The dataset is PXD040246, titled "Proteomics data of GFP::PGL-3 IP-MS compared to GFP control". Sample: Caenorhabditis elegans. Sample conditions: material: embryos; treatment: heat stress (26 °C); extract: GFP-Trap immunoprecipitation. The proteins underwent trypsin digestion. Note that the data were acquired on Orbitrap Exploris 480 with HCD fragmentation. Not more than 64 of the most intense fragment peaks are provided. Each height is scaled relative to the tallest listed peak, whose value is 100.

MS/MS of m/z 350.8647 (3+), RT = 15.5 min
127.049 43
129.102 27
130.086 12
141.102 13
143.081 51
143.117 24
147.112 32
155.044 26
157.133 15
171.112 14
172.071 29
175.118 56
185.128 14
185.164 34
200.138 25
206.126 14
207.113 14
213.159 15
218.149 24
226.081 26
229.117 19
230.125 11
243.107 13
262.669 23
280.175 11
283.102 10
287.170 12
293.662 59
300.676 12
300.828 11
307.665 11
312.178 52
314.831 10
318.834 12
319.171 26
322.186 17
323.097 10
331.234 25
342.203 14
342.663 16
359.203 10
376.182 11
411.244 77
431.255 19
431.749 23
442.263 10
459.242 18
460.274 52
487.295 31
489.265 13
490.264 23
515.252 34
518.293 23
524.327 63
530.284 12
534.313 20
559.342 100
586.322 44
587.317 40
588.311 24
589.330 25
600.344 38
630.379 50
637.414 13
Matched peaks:
- 175.118: y1 +R
- 312.178: y2 +H
- 411.244: y3 +V
- 206.126: y3^2+
- 524.327: y4 +L
- 262.669: y4^2+
- 637.414: y5 +I
- 172.071: b2 +GN
- 431.749: y7-17^2+
- 155.044: b2-17
- 283.102: b3-17
Match: GNQNILVHR
Reliability: very high, 99%
Formula: C44H75N17O13; Intensity explained: 23%; Backbone bonds with an ion: 6 of 8; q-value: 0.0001; Precursor neutral mass: 1049.572 Da; Order taken from the database: G1-N2, Q3-N4